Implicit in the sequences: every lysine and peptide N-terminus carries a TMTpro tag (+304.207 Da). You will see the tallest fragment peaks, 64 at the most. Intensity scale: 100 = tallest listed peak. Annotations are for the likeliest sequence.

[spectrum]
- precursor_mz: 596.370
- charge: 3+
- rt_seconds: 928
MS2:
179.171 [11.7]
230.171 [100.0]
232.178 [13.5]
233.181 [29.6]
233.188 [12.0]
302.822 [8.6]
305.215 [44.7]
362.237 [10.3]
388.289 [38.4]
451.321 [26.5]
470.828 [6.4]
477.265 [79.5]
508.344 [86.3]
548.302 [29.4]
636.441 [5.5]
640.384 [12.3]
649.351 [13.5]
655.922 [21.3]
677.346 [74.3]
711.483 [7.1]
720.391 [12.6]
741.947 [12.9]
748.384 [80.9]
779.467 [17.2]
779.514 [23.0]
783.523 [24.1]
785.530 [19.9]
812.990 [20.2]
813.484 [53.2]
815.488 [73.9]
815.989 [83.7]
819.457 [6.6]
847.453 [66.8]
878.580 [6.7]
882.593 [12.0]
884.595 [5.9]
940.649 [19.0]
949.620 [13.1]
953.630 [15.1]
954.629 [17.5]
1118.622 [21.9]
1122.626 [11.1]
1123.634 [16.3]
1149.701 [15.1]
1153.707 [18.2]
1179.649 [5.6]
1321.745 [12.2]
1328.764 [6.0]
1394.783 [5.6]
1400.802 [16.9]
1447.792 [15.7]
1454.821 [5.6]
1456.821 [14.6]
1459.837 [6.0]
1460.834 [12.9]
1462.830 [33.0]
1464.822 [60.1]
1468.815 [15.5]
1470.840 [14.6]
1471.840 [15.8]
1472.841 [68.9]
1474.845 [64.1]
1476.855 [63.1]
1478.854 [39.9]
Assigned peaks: y1 (451.321) | y2 (508.344) | y3 (940.649) | y3++ (470.828) | y7++ (655.922) | b1 (362.237) | b2 (477.265) | b3 (548.302) | b4 (677.346) | b5 (748.384) | b6 (847.453) | b7++ (640.384) | a4 (649.351) | a5 (720.391) | a6 (819.457) | whole tag (305.215)
Ranked matches:
1. GDAEAVKGK [0.99]
Chemical formula: C60[13C]21H138N14[15N]6O23
Monoisotopic mass: 1786.0770 Da
Bond coverage: 8 of 8
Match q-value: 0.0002
From protein: Legumain (Lgmn, O89017)
Precursor neutral mass: 1786.088 Da

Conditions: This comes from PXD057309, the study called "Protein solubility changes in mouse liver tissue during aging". The biological source of the sample is Mus musculus. Sample details: run type: fraction series; material: liver; fraction: 40. The peptides result from digestion with trypsin. Fragmentation was carried out by HCD, with Orbitrap Exploris 480 as the instrument.